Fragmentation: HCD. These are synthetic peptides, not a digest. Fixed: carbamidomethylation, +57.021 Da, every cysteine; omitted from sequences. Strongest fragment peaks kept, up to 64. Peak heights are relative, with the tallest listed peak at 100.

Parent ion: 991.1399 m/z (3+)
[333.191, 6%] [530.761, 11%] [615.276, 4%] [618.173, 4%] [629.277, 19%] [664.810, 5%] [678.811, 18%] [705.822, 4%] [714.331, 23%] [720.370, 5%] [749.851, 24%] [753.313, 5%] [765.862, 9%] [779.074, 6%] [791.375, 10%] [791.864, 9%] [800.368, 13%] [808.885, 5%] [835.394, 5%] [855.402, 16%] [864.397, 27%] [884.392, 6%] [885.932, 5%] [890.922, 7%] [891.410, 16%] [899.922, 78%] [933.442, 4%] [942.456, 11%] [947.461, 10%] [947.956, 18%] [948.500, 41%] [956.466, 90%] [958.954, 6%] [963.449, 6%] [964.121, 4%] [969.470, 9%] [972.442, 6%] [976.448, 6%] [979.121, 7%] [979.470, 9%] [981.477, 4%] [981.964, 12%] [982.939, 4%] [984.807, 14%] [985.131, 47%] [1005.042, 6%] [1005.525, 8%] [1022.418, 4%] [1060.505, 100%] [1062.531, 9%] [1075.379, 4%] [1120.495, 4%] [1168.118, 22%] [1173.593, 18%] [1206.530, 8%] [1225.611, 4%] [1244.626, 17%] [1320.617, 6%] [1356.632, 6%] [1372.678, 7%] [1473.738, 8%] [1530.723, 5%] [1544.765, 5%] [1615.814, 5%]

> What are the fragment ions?
y2 at 333.191 | y10²⁺ at 530.761 | b10²⁺ at 629.277 | b11²⁺ at 678.811 | b12-NH3²⁺ at 705.822 | b12²⁺ at 714.331 | y7 at 720.370 | b13²⁺ at 749.851 | b14-H2O²⁺ at 791.375 | b14-NH3²⁺ at 791.864 | b14²⁺ at 800.368 | y8 at 835.394 | b15-H2O²⁺ at 855.402 | b15²⁺ at 864.397 | b16-H2O²⁺ at 890.922 | b16-NH3²⁺ at 891.410 | b16²⁺ at 899.922 | b17-H2O²⁺ at 947.461 | b17-NH3²⁺ at 947.956 | b17²⁺ at 956.466 | y9 at 963.449 | precursor-H2O³⁺ at 985.131 | y10 at 1060.505 | b9 at 1120.495 | y11 at 1173.593 | y12 at 1244.626 | b11 at 1356.632 | y13 at 1372.678 | y14 at 1473.738 | y15 at 1544.765 | y16 at 1615.814

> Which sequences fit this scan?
{"QDLEDRYAEHVAATQALPQDSGTAAWK": 0.99}